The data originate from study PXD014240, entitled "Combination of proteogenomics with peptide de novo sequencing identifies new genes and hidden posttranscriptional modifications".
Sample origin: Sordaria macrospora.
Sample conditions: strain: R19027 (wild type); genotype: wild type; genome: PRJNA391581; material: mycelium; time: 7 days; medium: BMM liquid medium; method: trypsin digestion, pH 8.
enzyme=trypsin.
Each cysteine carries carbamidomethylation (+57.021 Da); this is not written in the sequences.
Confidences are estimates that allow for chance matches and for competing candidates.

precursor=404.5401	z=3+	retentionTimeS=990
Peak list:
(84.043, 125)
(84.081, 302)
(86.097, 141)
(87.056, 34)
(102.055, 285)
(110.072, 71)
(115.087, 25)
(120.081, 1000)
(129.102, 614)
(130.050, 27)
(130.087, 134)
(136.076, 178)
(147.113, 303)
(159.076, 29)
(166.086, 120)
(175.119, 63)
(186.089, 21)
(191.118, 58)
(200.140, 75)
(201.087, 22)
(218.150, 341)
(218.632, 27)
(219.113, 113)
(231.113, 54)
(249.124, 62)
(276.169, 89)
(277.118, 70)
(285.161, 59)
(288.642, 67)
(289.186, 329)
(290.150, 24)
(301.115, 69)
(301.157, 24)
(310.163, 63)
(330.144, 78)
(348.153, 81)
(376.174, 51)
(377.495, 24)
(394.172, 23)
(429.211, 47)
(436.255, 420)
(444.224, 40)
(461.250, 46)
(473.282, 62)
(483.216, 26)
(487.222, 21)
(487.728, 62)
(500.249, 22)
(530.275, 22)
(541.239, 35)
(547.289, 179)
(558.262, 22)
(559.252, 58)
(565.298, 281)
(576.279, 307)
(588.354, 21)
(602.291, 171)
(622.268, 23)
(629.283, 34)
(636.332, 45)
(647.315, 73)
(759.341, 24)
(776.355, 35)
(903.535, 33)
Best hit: FKANDAEFAAK
Confidence in the match: confident
Other possibilities: none close
Elemental formula: C55H82N14O17
Precursor error: +0.2 ppm
Cleavages seen: 8 of 10
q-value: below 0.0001
Source protein: Adenosylhomocysteinase (SMACR_03032, A0A8S8ZTV9)
Species: Sordaria macrospora
Order not shown by the fragments: F1-K2, A3-N4
What each peak is: 84.043: Imm-E-H2O, 84.081: Imm-K-NH3, 87.056: Imm-N, 102.055: Imm-E, 120.081: Imm-F, 129.102: y1-H2O, 130.087: y1-NH3, 147.113: y1, 186.089: int. AN, 191.118: int. FA-CO, 200.140: y2-H2O, 201.087: int. AE, 218.150: y2, 218.632: y4++, 219.113: int. FA, 249.124: int. EF-CO, 276.169: b2, 277.118: int. EF, 288.642: b5++, 289.186: y3, 290.150: int. FAA, 301.115: int. AND, 330.144: int. AEF-H2O, 348.153: int. AEF, 429.211: int. KAND, 436.255: y4, 444.224: b4-NH3, 461.250: b4, 547.289: y5-H2O, 558.262: b5-H2O, 559.252: b5-NH3, 565.298: y5, 576.279: b5, 636.332: y6, 647.315: b6, 776.355: b7